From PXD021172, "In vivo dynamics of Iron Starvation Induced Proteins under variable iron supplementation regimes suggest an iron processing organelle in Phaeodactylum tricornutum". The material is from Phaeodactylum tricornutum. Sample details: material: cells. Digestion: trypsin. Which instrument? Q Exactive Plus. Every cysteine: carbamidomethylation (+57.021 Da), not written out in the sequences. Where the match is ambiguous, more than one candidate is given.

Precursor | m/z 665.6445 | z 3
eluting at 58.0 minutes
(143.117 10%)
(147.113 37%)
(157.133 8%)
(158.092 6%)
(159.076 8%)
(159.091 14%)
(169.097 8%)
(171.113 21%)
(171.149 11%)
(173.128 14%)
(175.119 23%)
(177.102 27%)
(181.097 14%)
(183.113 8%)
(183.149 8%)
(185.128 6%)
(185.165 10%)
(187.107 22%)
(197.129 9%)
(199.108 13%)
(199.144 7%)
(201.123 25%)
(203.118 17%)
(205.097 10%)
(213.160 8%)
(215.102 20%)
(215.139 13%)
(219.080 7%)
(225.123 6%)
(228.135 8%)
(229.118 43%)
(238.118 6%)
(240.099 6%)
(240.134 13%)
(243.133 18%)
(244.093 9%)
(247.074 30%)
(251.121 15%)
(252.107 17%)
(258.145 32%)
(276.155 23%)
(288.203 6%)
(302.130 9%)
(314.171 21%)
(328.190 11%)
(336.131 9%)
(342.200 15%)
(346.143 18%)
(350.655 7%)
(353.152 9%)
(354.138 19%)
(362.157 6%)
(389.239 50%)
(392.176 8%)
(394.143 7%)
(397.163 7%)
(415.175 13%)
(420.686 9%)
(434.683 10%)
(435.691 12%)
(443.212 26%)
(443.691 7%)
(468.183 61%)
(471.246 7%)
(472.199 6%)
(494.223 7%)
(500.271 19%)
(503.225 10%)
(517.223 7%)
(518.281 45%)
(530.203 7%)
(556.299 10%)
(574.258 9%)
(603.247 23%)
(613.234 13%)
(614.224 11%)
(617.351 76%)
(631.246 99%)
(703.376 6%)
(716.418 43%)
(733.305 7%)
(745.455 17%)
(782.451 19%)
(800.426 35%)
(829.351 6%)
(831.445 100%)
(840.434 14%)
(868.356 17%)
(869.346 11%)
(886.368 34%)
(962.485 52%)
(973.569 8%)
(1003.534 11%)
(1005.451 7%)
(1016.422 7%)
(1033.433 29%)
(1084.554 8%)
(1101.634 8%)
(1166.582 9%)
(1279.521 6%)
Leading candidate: TDHNYPTGFMDVVELEK
Confidence in the match: 99%
Monoisotopic mass: 1993.9091 Da; Error: +1.3 ppm; Explained intensity: 72%; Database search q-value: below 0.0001; From protein: 40S ribosomal protein S4 (PHATRDRAFT_17324, B7FNY3); Location: 78-94; Organism: Phaeodactylum tricornutum; Order not shown by the fragments: T1-H3, P6-T7
Interpreted peaks:
147.113: y1
159.076: TG internal
171.113: PT-CO internal
171.149: VV-CO internal
177.102: GF-CO internal
181.097: PT-H2O internal
187.107: DV-CO internal
199.108: PT internal
199.144: VV internal
201.123: VE-CO internal
205.097: GF internal
215.102: DV internal
215.139: EL-CO internal
219.080: MD-CO internal
225.123: EL-H2O internal
229.118: VE internal
243.133: EL internal
247.074: MD internal
252.107: HN internal
258.145: y2-H2O
276.155: y2
314.171: DVV internal
336.131: b3-H2O
342.200: VEL internal
346.143: MDV internal
354.138: b3
389.239: y3
394.143: FMD internal
415.175: b7++
434.683: b8-H2O++
443.212: DVVE internal
443.691: b8++
468.183: b4
471.246: VELE internal
500.271: y4-H2O
517.223: b9++
518.281: y4
530.203: DHNY internal
603.247: a5
613.234: b5-H2O
614.224: b5-NH3
617.351: y5
631.246: b5
716.418: y6
829.351: b7
831.445: y7
868.356: b8-H2O
869.346: b8-NH3
886.368: b8
962.485: y8
1033.433: b9
1166.582: y10